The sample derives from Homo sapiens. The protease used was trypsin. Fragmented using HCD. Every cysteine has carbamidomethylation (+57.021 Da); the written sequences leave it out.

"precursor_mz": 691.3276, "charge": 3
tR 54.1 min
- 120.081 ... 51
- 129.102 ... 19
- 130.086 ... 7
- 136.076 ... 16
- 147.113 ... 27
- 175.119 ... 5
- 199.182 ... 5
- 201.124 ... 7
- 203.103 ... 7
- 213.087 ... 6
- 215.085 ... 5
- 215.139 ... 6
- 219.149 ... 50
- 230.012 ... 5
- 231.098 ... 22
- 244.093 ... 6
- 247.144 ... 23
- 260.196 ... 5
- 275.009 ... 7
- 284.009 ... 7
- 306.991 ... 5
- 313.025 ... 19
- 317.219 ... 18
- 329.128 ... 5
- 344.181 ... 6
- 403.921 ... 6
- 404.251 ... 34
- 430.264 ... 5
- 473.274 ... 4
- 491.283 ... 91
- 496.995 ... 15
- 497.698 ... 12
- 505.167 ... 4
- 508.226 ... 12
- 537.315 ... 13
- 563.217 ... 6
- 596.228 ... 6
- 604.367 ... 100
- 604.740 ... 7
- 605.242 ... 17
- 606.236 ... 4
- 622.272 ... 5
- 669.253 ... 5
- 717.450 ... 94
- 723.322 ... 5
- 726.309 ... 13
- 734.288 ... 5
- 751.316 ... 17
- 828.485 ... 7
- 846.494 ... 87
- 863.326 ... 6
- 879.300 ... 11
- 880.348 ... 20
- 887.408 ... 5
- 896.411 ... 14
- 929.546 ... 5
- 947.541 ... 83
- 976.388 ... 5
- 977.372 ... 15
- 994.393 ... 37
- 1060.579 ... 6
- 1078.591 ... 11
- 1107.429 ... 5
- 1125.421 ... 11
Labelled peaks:
imm F: 120.08
y1-H2O: 129.10
y1-NH3: 130.09
y1: 147.11
internal LS: 201.12
internal TE-CO: 203.10
internal TE-H2O: 213.09
a2: 219.15
internal TE: 231.10
internal NE: 244.09
b2: 247.14
y2: 260.20
y3: 317.22
internal TEL: 344.18
y4: 404.25
y5-H2O: 473.27
y5: 491.28
b5: 508.23
y6: 604.37
b6-NH3: 605.24
b6: 622.27
y7: 717.45
b7-NH3: 734.29
b7: 751.32
y8-H2O: 828.49
y8: 846.49
b8-NH3: 863.33
b8: 880.35
y9: 947.54
b9-H2O: 976.39
b9-NH3: 977.37
b9: 994.39
y10-H2O: 1060.58
y10: 1078.59
b10-H2O: 1107.43
Possible peptides:
- VFGGM(+15.99)NEENMTELLSSGLK - very strong, 99%
Chemical formula: C87H142N22O32S2
Calculated mass: 2070.9602 Da
Precursor error: +0.4 ppm
Backbone bonds with an ion: 15 of 18
Organism: Homo sapiens
Precursor neutral mass: 2070.961 Da
Residues whose order the peaks leave open: V1-F2, G3-M5